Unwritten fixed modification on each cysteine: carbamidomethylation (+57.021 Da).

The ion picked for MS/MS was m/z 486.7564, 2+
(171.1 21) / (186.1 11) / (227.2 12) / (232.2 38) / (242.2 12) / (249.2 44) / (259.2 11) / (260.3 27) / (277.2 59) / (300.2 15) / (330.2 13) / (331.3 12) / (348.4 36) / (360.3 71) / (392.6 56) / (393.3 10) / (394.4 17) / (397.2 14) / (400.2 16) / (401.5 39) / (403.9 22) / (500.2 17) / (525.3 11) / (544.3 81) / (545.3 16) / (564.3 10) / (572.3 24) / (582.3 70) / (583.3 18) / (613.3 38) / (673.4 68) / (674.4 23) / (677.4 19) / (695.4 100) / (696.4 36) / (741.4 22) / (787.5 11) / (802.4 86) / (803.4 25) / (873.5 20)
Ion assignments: y2 +GR 232.2; y3 +Q 360.3; y5 +AL 544.3; y6 +E 673.4; y7 +E 802.4; y8 +A 873.5; b2 +VA 171.1; b3 +E 300.2; b5 +EA 500.2; b6 +L 613.3; b7 +Q 741.4; y5 iso1 545.3; y6 iso1 674.4; y7 iso1 803.4
Leading candidate: VAEEALQGR (confidence 90%)
Modifications: none
Formula: C40H69N13O15
Calculated mass: 971.5036 Da
Precursor mass error: -5.5 ppm
Share of listed intensity explained: 43%
Cleavages seen: 7 of 8
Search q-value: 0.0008
Protein: UDP-N-acetylmuramoyl-L-alanyl-D-glutamate--2,6-diaminopimelate ligase (murE, Q6MIF4)
Taxon: Bdellovibrio bacteriovorus

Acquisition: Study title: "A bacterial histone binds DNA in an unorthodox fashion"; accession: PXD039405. Recorded for this sample: organism: Bdellovibrio bacteriovorus; material: cells; extract: sucrose gradient top fraction (soluble cytosolic proteins); method: LTQ Orbitrap Velos, CID, 120 min stepped gradient. Peptides were generated by digestion with trypsin. Precursor fragmentation: CID. Expect fragment mass errors of up to 0.5 m/z.